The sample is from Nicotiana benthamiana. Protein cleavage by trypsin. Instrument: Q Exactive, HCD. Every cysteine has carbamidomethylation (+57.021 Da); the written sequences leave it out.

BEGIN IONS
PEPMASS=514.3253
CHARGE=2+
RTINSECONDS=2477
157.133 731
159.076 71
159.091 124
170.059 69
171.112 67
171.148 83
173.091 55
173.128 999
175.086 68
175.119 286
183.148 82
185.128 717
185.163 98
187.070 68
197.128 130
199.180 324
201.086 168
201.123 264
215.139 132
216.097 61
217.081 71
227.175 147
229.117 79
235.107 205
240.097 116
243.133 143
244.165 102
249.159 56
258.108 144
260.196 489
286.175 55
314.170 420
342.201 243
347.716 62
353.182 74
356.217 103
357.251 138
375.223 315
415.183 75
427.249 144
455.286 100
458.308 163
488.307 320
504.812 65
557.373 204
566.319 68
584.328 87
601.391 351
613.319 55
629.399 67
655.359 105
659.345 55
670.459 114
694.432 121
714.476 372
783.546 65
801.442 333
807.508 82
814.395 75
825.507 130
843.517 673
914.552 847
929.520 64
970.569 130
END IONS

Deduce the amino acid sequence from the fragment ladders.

The neutral mass calculated from the precursor m/z 514.3253 and charge 2+ is 1026.636 Da.

The y ladder begins at 19.018 (water plus a proton) and is read from the C-terminus:
y2 260.196: +241.178 = a mass that would fit K + L/I
y3 375.223: +115.027 = D
y4 488.307: +113.084 = L/I
y5 601.391: +113.084 = L/I
y6 714.476: +113.085 = L/I
y7 843.517: +129.041 = E
y8 914.552: +71.035 = A
Delta (MH+ - last y): 113.09 = L/I

The b-ion series, read from the N-terminus, with a start of 1.007 (one proton):
b2 185.128: +184.121 = a mass that would fit A + L/I
b3 314.170: +129.042 = E

What the steps support is LAELLLD{241.178}; they leave the rest open. Any L could be I.

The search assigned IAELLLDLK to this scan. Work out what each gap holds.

LK weighs 241.179, for the gap of 241.178.
The whole peptide comes to 1026.632 Da, against 1026.636 measured.

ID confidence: confident
Identified fragments:
ion	m/z
y2	260.196
y3	375.223
y4	488.307
y5	601.391
y6	714.476
y7	843.517
y8	914.552
b2	185.128
b3	314.170
y7-H2O	825.507
a2	157.133
a3	286.175
int AE-CO	173.091
int LL-CO	199.180
int AE	201.086
int LD-CO	201.123
int EL-CO	215.139
int LL	227.175
int LD	229.117
int EL	243.133
int LLD	342.201
int ELL	356.217
int LLLD	455.286